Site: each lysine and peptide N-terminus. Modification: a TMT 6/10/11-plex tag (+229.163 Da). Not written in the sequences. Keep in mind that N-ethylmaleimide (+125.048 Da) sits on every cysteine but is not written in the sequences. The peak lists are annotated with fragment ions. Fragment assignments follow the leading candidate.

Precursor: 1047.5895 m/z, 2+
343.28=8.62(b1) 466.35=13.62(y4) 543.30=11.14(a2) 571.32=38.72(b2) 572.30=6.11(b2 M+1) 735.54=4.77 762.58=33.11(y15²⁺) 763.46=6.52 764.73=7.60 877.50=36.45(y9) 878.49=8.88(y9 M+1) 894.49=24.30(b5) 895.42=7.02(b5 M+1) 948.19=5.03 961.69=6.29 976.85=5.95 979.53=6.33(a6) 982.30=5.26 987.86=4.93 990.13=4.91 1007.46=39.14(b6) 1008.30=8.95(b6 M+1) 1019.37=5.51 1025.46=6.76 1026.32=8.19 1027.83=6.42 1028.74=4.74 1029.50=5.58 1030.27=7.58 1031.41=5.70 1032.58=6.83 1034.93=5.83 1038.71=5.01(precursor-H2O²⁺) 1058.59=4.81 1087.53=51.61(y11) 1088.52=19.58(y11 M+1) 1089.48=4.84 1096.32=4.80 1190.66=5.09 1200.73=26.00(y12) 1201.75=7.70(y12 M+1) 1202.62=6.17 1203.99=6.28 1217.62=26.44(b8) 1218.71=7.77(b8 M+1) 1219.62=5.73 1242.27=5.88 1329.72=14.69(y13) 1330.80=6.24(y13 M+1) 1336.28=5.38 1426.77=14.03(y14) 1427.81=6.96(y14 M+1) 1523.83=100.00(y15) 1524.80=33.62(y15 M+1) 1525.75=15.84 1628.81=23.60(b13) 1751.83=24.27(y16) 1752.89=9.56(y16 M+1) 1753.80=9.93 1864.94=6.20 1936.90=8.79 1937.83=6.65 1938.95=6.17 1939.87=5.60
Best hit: LCPPELPIPGSGLPPPR
Probability: 99%
Formula: C94[13C]4H157N22[15N]O25S
Calculated mass: 2093.1546 Da
Precursor mass error: +4.7 ppm
Bonds covered: 8 of 16
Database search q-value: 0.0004
From protein: Multifunctional protein CAD (Cad, B2RQC6)
Organism: Mus musculus
Precursor neutral mass: 2093.164 Da

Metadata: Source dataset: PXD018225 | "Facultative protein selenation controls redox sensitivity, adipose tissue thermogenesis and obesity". In terms of species, the sample is from Mus musculus. Enzymatic digestion was performed using trypsin. Note that the data were acquired on LTQ Orbitrap Velos with CID fragmentation. Fragment masses are of low resolution, good to about 0.5 m/z.